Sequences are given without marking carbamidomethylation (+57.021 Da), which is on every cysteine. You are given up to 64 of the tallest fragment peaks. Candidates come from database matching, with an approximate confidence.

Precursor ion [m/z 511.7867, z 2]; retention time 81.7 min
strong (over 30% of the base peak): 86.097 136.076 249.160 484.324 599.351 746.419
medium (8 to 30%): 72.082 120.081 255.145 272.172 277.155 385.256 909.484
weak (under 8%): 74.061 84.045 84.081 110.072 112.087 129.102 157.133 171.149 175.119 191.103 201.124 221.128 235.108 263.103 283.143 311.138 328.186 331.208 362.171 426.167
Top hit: LYFDVIPR 99%
Modifications: none
Formula: C50H75N11O12
Calculated mass: 1021.5597 Da
Mass error: -0.8 ppm
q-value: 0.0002
Measured neutral mass: 1021.559 Da
Order taken from the database: none
Interpreted peaks: y6 = 746.419, imm(Y) = 136.076, a2 = 249.160, imm(L/I) = 86.097, y4 = 484.324, y5 = 599.351, b2 = 277.155, imm(F) = 120.081, y2 = 272.172, y7 = 909.484, y2-NH3 = 255.145, y3 = 385.256, imm(V) = 72.082, internal YF-CO = 283.143, y1 = 175.119, internal FDV = 362.171, internal FD = 263.103, internal FD-CO = 235.108, internal YF = 311.138, internal YFD = 426.167, internal DVI = 328.186, imm(R-NH3) = 112.087

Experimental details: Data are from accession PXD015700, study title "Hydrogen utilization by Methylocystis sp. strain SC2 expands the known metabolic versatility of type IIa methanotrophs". The sample originates from Methylocystis hydrogenophila. The sample: strain: SC2; material: cells. Protease for the digest: trypsin. Tandem mass spectra were obtained on Q Exactive.